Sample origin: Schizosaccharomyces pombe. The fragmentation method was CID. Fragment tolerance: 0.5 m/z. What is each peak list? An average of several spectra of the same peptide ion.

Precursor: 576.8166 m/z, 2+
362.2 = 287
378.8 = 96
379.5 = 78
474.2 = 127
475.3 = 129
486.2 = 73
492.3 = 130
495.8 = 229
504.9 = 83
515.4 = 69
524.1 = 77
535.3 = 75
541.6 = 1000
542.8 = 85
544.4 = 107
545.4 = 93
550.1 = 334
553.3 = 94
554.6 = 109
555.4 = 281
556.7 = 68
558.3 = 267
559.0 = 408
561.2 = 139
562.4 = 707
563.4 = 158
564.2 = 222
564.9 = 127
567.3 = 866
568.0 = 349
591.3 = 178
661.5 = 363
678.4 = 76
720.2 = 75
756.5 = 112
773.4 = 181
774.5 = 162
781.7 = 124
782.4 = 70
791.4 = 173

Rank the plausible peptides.
GSSFLVSLSQK (99%)

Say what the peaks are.
y3: 362.2
b5-18: 474.2
y4: 475.3
b5: 492.3
y9^2: 504.9
y5: 562.4
y5 isotope: 563.4
prec-18^2: 568.0
b6: 591.3
y6: 661.5
b7: 678.4
y7-18: 756.5
b8-18: 773.4
y7: 774.5
b8: 791.4

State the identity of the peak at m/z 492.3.
That peak, m/z 492.3, is b5: the first 5 residues (GSSFL), charge 1+.

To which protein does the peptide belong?
Pre-mRNA-splicing factor sap114 (sap114, O13900), residues 159 to 169.